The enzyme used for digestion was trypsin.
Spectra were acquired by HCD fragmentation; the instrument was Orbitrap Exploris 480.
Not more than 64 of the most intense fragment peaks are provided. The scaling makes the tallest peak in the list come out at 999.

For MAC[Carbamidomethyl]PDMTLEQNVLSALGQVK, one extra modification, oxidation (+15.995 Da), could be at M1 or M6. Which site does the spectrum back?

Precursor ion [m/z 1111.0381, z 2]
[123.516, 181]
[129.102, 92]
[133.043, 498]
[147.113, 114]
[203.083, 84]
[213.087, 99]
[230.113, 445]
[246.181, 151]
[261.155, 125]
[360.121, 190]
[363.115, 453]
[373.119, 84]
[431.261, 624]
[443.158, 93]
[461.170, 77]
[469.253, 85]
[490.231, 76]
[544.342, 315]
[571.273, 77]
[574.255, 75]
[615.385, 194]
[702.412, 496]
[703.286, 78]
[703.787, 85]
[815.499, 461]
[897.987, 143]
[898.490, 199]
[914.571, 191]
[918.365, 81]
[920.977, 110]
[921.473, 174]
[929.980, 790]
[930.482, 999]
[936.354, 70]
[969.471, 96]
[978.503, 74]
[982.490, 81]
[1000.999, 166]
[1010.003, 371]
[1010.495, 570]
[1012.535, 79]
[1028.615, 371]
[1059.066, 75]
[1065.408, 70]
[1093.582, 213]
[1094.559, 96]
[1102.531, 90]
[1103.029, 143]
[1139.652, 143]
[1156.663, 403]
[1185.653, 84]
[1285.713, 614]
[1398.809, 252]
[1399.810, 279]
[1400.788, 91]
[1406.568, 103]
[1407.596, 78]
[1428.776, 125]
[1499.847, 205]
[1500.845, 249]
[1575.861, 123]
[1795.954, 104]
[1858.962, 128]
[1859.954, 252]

A fit to b3+ at 363.115, y17++ at 929.980 and y18++ at 1010.003 is obtained with M6 and not with M1. Localized to M6: MAC[Carbamidomethyl]PDM[Oxidation]TLEQNVLSALGQVK.

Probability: 99%
Interpreted peaks:
| m/z | ion |
|---|---|
| 129.10 | y1-H2O+ |
| 133.04 | imm. C(cam) |
| 147.11 | y1+ |
| 203.08 | b2+ |
| 213.09 | PD internal |
| 246.18 | y2+ |
| 360.12 | PDM[Oxidation] internal |
| 363.12 | b3+ |
| 373.12 | C[Carbamidomethyl]PD internal |
| 431.26 | y4+ |
| 461.17 | PDM[Oxidation]T internal |
| 544.34 | y5+ |
| 574.26 | PDM[Oxidation]TL internal |
| 615.39 | y6+ |
| 702.41 | y7+ |
| 815.50 | y8+ |
| 897.99 | y17-CH4SO++ |
| 898.49 | y17-CH4SO++ isotope |
| 914.57 | y9+ |
| 918.37 | b8-H2O+ |
| 920.98 | y17-H2O++ |
| 921.47 | y17-NH3++ |
| 929.98 | y17++ |
| 930.48 | y17++ isotope |
| 936.35 | b8+ |
| 1001.00 | y18-H2O++ |
| 1010.00 | y18++ |
| 1028.62 | y10+ |
| 1065.41 | b9+ |
| 1102.53 | parent-NH3++ |
| 1103.03 | parent-NH3++ isotope |
| 1139.65 | y11-NH3+ |
| 1156.66 | y11+ |
| 1285.71 | y12+ |
| 1398.81 | y13+ |
| 1399.81 | y13+ isotope |
| 1406.57 | b12+ |
| 1499.85 | y14+ |
| 1500.85 | y14+ isotope |
| 1858.96 | y17+ |
| 1859.95 | y17+ isotope |